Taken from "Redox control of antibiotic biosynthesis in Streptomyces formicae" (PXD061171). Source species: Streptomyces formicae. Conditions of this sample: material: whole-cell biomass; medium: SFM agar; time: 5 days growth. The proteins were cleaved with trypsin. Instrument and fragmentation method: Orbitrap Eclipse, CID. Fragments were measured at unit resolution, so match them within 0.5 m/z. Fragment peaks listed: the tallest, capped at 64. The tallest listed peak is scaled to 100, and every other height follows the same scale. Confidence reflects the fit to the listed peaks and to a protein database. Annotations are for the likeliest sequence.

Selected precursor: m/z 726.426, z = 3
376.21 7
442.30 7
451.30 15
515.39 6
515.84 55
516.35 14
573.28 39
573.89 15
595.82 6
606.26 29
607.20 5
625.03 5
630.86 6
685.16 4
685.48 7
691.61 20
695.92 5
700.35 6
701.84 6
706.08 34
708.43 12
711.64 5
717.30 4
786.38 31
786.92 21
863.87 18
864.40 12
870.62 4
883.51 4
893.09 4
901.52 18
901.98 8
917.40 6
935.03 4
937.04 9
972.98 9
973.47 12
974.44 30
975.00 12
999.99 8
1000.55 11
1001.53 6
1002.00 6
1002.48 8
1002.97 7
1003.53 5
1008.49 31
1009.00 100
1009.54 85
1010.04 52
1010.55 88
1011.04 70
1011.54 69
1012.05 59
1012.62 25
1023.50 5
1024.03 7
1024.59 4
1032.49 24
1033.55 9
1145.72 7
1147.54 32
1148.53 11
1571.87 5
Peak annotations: {"y1 +K[+304.2071]": 451.30, "y2 +K[+304.2071]": 883.51, "y2++": 442.30, "y3++ +F": 515.84, "y4 +D": 1145.72, "y4++": 573.28, "y5++ +D": 630.86, "y8 +PTL": 1571.87, "y8++": 786.38, "y10++ +TE": 901.52, "b1 +[+304.2071]-A": 376.21, "b3 +TE": 606.26, "b6 +PTL": 917.40, "b7 +D": 1032.49, "b8 +D": 1147.54, "b10++ +FK[+304.2071]": 863.87, "b4-H2O": 685.48, "b3 M+1": 607.20, "b7 M+1": 1033.55, "b8 M+1": 1148.53}
Suggested sequence: [+304.2071]-ATEPTLDDFK[+304.2071]K[+304.2071]
Confidence: 0.99
Mods: a TMTpro tag on the N-terminus, a TMTpro tag on K10 and a TMTpro tag on K11
Bonds covered: 7 of 10
Order taken from the database: T2-E3, P4-L6